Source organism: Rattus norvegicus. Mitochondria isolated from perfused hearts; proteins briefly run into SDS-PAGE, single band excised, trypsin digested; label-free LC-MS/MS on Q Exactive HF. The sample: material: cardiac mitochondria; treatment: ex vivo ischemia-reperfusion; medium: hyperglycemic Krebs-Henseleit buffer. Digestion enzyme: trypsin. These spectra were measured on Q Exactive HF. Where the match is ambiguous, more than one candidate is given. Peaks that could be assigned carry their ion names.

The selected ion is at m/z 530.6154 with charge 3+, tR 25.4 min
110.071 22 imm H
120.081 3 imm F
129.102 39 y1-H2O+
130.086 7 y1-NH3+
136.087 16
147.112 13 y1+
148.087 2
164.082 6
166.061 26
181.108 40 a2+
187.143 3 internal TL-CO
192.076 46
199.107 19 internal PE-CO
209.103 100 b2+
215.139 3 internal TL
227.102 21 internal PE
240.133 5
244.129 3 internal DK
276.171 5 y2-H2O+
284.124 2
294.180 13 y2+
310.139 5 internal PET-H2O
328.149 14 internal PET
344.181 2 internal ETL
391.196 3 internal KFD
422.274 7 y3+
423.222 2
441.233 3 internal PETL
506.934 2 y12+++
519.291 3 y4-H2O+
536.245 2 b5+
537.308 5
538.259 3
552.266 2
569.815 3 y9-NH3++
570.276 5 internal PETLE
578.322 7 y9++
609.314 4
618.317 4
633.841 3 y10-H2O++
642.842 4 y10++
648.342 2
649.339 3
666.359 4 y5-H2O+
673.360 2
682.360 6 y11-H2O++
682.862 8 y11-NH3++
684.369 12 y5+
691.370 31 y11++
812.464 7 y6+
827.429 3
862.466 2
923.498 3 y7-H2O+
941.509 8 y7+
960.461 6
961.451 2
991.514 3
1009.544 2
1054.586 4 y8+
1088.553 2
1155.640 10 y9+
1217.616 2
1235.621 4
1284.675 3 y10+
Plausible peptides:
1. AHPETLEKFDKFK | 99%
PTMs: none | Monoisotopic mass: 1588.8249 Da | Backbone bonds with an ion: 11 of 12 | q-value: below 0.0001 | Species: Rattus norvegicus | Residues whose order the peaks leave open: F9-D10